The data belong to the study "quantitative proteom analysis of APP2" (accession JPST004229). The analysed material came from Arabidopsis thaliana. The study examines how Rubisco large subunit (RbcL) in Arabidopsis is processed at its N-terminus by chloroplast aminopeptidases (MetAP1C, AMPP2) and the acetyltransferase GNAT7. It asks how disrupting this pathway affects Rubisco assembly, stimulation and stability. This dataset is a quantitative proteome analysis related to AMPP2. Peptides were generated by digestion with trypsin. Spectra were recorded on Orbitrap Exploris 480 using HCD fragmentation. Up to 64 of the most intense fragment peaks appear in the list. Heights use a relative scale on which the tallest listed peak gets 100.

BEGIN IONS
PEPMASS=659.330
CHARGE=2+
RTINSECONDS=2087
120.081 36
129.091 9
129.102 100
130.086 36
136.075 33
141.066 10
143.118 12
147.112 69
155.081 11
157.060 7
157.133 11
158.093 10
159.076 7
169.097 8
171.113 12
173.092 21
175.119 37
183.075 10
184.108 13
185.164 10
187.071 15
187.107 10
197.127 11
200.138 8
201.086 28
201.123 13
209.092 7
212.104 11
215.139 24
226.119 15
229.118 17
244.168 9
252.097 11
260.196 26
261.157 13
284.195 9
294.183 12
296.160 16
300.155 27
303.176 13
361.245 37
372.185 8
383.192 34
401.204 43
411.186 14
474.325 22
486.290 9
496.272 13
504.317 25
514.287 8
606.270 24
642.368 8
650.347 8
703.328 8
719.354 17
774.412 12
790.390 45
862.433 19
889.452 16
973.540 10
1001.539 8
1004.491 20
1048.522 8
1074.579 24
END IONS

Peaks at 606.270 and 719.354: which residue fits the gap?
Peak-to-peak difference 113.084; matches leucine or isoleucine (L/I), residue mass 113.084.

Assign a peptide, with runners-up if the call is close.
EALDVAITDENK (confidence 0.99)

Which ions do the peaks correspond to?
129.102 y1-H2O
130.086 y1-NH3
147.112 y1
173.092 a2
183.075 b2-H2O
201.086 b2
261.157 y2
284.195 int VAI
296.160 b3-H2O
300.155 int ALD
372.185 y3-H2O
401.204 int AITD
411.186 b4-H2O
606.270 y5
719.354 y6
790.390 y7
889.452 y8
1004.491 y9